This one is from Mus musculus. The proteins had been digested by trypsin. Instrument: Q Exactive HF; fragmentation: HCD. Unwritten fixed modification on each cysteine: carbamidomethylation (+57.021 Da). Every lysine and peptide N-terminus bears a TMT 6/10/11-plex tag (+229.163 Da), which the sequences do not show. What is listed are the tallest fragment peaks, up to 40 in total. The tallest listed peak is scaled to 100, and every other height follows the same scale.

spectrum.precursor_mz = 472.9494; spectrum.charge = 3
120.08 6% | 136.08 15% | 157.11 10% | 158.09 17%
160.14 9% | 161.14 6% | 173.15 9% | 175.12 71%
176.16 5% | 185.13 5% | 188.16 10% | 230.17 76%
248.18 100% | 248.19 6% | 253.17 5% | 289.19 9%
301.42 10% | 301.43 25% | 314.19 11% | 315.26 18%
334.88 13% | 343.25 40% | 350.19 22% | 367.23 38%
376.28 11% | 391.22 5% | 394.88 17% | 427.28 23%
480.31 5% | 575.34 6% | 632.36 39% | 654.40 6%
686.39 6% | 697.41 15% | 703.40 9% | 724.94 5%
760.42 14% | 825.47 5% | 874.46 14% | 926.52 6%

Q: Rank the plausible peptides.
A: {"LMTGAGNVLRR": "99%"}

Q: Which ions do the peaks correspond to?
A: 175.12 = y1 +R | 343.25 = b1 +L | 575.34 = b3 +MT | 632.36 = b4 +G | 703.40 = b5 +A | 760.42 = b6 +G | 874.46 = b7 +N | 157.11 = y1-H2O | 158.09 = y1-NH3 | 314.19 = y2-NH3 | 427.28 = y3-NH3 | 697.41 = y6-NH3 | 825.47 = y8-NH3 | 926.52 = y9-NH3 | 315.26 = a1 | 230.17 = cleaved tag